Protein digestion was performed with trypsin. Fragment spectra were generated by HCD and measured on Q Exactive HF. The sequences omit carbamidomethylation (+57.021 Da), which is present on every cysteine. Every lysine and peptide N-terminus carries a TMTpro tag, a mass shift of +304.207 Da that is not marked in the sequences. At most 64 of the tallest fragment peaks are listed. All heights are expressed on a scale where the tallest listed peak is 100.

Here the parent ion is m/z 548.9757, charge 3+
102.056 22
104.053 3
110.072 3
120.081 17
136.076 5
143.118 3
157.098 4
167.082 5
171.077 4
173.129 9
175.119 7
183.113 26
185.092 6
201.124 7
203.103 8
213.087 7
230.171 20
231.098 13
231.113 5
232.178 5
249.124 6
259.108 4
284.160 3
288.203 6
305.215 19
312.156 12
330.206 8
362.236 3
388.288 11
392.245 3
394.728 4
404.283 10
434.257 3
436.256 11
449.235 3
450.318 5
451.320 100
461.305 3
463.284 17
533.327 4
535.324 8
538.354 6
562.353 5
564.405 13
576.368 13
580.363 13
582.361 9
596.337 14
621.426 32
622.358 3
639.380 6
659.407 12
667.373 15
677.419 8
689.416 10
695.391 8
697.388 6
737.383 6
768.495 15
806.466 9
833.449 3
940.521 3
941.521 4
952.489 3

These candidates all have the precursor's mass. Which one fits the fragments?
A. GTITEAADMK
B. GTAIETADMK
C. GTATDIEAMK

GTITEAADMK, choice A.

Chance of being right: 99%
Explained peaks: 102.056 = Imm-E; 104.053 = Imm-M; 305.215 = intact tag; 362.236 = b1; 451.320 = y1; 463.284 = b2; 576.368 = b3; 582.361 = y2; 659.407 = b4-H2O; 677.419 = b4; 697.388 = y3; 806.466 = b5